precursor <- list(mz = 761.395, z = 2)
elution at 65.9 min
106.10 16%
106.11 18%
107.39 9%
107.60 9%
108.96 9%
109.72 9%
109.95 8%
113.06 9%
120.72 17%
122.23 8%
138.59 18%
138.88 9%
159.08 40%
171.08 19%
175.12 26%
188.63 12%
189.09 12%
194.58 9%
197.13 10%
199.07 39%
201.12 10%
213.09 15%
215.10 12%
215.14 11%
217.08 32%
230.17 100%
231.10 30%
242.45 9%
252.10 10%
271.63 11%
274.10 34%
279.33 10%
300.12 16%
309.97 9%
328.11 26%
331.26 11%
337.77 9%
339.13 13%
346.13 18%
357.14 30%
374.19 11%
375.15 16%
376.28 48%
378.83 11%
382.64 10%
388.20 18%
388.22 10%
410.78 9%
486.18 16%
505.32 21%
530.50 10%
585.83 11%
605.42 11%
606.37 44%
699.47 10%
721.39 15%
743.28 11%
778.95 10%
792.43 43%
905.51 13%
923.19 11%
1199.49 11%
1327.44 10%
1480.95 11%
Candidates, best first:
* SADTEIIADTEK[TMT6plex] (99%)
Chemical formula: C61[13C]4H109N14[15N]O26 | Calculated monoisotopic mass: 1520.7773 Da | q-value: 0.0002 | Stretches of unproven order: S1-A2, E5-I6
Marked peaks: [(376.28, "y1"), (505.32, "y2"), (606.37, "y3"), (721.39, "y4"), (792.43, "y5"), (905.51, "y6"), (159.08, "b2"), (274.10, "b3"), (375.15, "b4"), (357.14, "b4-H2O"), (486.18, "b5-H2O"), (328.11, "internal DTE-H2O"), (346.13, "internal DTE"), (230.17, "tag ion")]

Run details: Biological source: Drosophila melanogaster. The sample: material: whole embryos; time: 3-5 h after egg laying (post-MZT); extract: iPOND streptavidin pull-down of EdU-labelled nascent chromatin; multiplexed conditions: EdU pulse and thymidine chase replicates. The protease used was trypsin. Precursors were fragmented using HCD.